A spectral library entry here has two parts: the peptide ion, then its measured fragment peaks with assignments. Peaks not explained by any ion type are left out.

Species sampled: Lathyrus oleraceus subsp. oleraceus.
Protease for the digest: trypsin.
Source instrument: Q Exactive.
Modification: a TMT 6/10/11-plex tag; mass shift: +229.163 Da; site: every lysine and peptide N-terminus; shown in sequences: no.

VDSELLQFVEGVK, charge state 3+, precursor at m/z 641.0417
120.081,38 (Imm-F)
219.149,9 (internal FV-CO)
230.170,32 (intact tag)
242.150,8 (internal LQ)
247.144,3 (internal FV)
276.134,3 (internal QF)
286.140,2 (internal VEG)
301.244,5 (a1)
329.238,10 (b1)
376.275,55 (y1)
444.266,16 (b2)
475.344,11 (y2)
503.302,2 (a3)
531.296,11 (b3)
532.365,47 (y3)
632.345,17 (a4)
643.397,9 (y4-H2O)
660.340,99 (b4)
661.408,38 (y4)
745.429,16 (a5)
755.411,2 (b5-H2O)
760.475,12 (y5)
773.424,100 (b5)
858.517,4 (a6)
886.508,31 (b6)
907.547,4 (y6)
986.573,3 (a7)
1014.566,27 (b7)
Conf.: very strong, 99%

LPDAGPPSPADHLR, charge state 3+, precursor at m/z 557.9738
110.072,41 (Imm-H)
112.087,3 (Imm-R-NH3)
175.119,45 (y1)
226.119,10 (internal AGP)
230.170,100 (intact tag)
271.176,4 (y2-NH3)
282.144,3 (internal PPS)
284.124,4 (internal PDA)
315.259,27 (a1)
341.146,3 (internal PDAG)
343.254,55 (b1)
398.209,3 (y7++)
408.235,6 (y3-NH3)
421.182,6 (internal PADH)
425.262,37 (y3)
495.263,3 (y9++)
534.269,4 (internal PADHL)
540.288,5 (y4)
555.334,74 (b3)
611.325,5 (y5)
626.370,30 (b4)
655.397,7 (a5)
665.380,3 (b5-H2O)
683.392,79 (b5)
691.355,5 (y6-NH3)
708.378,38 (y6)
795.414,9 (y7)
874.450,8 (y8-H2O)
892.464,44 (y8)
Conf.: very strong, 99%